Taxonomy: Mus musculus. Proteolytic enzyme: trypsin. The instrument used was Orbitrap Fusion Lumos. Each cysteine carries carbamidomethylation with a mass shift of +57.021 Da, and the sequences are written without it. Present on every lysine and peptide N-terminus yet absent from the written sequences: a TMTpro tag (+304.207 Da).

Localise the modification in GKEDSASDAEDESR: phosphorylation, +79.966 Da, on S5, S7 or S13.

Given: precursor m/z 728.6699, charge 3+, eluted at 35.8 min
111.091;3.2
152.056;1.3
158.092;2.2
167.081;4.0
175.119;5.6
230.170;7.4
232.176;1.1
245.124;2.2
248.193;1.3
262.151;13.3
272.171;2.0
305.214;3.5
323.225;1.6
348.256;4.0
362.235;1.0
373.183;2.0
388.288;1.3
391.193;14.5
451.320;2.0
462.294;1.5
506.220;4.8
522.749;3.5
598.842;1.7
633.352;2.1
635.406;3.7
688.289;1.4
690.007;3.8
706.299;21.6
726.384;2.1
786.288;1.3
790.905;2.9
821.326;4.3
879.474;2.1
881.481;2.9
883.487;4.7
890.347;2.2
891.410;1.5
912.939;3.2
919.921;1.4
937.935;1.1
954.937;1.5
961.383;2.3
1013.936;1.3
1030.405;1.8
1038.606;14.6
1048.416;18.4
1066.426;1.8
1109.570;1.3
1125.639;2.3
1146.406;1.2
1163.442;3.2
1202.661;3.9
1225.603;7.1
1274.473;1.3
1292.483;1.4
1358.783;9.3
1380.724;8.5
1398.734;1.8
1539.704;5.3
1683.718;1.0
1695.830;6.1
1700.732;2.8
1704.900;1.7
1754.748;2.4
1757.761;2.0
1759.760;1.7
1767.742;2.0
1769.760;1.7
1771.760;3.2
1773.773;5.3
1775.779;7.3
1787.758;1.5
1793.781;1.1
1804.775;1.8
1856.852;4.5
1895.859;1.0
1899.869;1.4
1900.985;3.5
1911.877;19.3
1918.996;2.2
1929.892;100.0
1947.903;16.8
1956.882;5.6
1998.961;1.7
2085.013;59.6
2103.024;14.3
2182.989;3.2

The observation of b_6^2+ at 598.842 and b_5 at 1125.639 is consistent with S7 and inconsistent with S5. The signal assigned to y_2 at 262.151, y_3 at 391.193 and y_6 at 706.299 is compatible with S7 and not with S13. Modification site S7, peptide GKEDSAS(+79.97)DAEDESR.

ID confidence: 0.99
What each peak is: 706.299 is y_6, 1048.416 is y_10-H3PO4, 1038.606 is b_4, 391.193 is y_3, 262.151 is y_2, 1380.724 is b_8-H3PO4, 1695.830 is b_11-H3PO4, 175.119 is y_1, 506.220 is y_4, 821.326 is y_7, 305.214 is tag ion, 1163.442 is y_11-H3PO4, 912.939 is b_12-H3PO4^2+, 790.905 is b_10-H3PO4^2+, 961.383 is y_9-H3PO4, 1125.639 is b_5, 245.124 is y_2-NH3, 890.347 is y_8-H3PO4, 158.092 is y_1-NH3, 633.352 is b_7-H3PO4^2+, 726.384 is b_9-H3PO4^2+, 373.183 is y_3-H2O, 598.842 is b_6^2+, 462.294 is b_3^2+, 1292.483 is y_12-H3PO4, 688.289 is y_6-H2O, 362.235 is b_1